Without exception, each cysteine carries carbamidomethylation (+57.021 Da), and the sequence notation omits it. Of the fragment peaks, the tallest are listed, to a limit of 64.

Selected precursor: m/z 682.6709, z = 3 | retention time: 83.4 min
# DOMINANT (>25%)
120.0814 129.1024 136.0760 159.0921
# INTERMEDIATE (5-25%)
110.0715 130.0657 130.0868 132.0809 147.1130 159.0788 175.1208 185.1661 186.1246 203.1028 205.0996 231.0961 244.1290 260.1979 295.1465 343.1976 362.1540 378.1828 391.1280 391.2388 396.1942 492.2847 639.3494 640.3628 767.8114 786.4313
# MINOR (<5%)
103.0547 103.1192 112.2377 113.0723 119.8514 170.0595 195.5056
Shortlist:
- KDVLTEADDSWFFTMLK (0.99)
Molecular formula: C94H140N20O29S
Precursor mass error: +4.5 ppm
Bonds covered: 8 of 16
Precursor neutral mass: 2044.991 Da
Residues the ladder does not order: K1-D2, L4-W11
Marked peaks:
120.0814 immonium F
129.1024 y1-H2O
130.0868 y1-NH3
147.1130 y1
159.0921 immonium W
203.1028 int(TE-CO)
231.0961 int(TE)
244.1290 b2
260.1979 y2
295.1465 int(FF)
343.1976 b3
378.1828 int(FFT-H2O)
391.2388 y3
396.1942 int(FFT)
492.2847 y4
639.3494 y5
786.4313 y6

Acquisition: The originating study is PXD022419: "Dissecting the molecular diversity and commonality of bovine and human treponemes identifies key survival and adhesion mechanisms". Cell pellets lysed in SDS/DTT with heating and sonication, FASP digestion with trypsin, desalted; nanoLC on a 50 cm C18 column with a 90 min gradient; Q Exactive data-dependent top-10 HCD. Sample conditions: material: cell pellet. Digested with trypsin. Instrument used: Q Exactive.